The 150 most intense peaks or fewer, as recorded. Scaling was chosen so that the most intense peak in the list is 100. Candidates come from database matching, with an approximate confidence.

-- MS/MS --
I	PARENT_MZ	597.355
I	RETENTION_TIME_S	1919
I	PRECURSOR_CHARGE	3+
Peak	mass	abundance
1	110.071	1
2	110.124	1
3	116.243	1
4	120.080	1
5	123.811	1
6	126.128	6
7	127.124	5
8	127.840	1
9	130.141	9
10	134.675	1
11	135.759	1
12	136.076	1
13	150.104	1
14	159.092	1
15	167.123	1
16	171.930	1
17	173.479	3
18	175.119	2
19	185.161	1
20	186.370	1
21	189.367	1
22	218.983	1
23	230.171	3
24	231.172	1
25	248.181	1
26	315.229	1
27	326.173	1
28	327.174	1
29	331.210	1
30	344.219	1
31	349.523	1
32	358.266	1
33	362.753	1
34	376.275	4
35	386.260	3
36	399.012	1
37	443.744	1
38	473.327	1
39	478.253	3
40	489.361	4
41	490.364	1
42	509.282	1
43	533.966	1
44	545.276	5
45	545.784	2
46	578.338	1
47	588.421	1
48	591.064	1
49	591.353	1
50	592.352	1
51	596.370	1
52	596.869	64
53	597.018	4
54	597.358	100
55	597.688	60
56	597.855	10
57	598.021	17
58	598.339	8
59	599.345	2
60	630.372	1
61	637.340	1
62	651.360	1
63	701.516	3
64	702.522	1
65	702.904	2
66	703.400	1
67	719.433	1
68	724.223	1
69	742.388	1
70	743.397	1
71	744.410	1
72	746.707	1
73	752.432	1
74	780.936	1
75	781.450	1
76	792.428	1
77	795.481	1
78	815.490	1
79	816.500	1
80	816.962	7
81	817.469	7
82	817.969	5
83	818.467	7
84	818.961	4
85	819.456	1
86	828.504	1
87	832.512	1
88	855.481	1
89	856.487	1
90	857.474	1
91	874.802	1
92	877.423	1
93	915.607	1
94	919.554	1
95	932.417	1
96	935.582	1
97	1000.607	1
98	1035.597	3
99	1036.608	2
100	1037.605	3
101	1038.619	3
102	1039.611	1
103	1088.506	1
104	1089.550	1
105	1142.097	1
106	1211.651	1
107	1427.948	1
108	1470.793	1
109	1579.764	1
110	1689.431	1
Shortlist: {"[TMT6plex]-GVPDSGIPDLVLK[TMT6plex] plus a sodium ion in place of a proton (+21.982 Da), site not determined": "90%"}
Measured neutral mass: 1789.043 Da
Fragment matches: y1+ at 376.28, y2+ at 489.36, y3+ at 588.42, y4+ at 701.52, y6+ at 935.58, y11++ at 702.90, y12++ at 752.43, b2+ at 386.26, b6+ at 742.39, b7+ at 855.48, b9+ at 1089.55, a2+ at 358.27, precursor-H2O+++ at 591.35, precursor+++ at 597.36, intact tag at 230.17, reporter at 126.13, reporter at 127.12, reporter at 130.14, intact tag isotope at 231.17, y2+ isotope at 490.36, precursor+++ isotope at 597.69, precursor+++ 2nd isotope at 598.02, y4+ isotope at 702.52, y11++ isotope at 703.40

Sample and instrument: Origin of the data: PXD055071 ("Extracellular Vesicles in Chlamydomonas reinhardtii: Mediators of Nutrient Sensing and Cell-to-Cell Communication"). This sample is of Chlamydomonas reinhardtii origin. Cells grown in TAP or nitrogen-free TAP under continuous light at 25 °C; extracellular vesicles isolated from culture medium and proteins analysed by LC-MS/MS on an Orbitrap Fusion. Sample details: material: extracellular vesicles from culture medium. Peptides were produced with trypsin as the protease. Spectra were recorded on Orbitrap Fusion using HCD fragmentation.